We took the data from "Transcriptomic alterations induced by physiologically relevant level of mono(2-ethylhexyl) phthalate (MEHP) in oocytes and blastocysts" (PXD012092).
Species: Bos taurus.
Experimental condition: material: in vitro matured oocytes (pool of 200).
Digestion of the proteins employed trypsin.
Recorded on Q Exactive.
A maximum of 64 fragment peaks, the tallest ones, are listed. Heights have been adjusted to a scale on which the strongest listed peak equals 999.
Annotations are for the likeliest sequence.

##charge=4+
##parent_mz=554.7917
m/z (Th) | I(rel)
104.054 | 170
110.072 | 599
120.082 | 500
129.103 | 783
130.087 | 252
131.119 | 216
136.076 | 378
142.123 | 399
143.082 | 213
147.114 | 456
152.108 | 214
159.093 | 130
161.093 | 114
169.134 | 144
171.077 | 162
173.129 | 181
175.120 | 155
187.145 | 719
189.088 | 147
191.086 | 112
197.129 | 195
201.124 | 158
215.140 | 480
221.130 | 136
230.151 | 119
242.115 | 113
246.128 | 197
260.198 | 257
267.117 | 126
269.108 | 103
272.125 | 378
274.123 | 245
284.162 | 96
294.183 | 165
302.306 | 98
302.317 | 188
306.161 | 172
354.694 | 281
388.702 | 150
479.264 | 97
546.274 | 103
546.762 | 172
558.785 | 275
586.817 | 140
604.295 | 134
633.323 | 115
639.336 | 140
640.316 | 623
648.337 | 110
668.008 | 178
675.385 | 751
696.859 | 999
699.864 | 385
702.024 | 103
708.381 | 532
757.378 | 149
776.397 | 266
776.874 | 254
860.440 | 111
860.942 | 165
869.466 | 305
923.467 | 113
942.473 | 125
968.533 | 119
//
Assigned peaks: 147.114: y_1+ +K; 294.183: y_2+ +F; 479.264: y_4+ +NA; 675.385: y_6+ +PV; 869.466: y_8+ +GH; 968.533: y_9+ +V; 586.817: y_11++ +GF; 699.864: y_13++ +PE; 757.378: y_14++ +D; 668.008: y_19+++; 215.140: b_2+ +LT; 129.103: y_1-H2O+; 130.087: y_1-NH3+; 197.129: b_2-H2O+; 284.162: b_3-H2O+; 860.440: b_17-H2O++; 860.942: b_17-NH3++; 187.145: a_2+; 110.072: imm. H; 120.082: imm. F
Assignment: LTSTATKDPEGFVGHPVNAFK (99%)
Molecular formula: C100H154N26O31
Monoisotopic mass: 2215.1273 Da
Mass error: +4.7 ppm
Intensity explained: 41%
Bonds covered: 10 of 20
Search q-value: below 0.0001
Source protein: Prolyl 4-hydroxylase subunit alpha-1 (P4HA1, Q1RMU3)
Species: Bos taurus
Precursor neutral mass: 2215.138 Da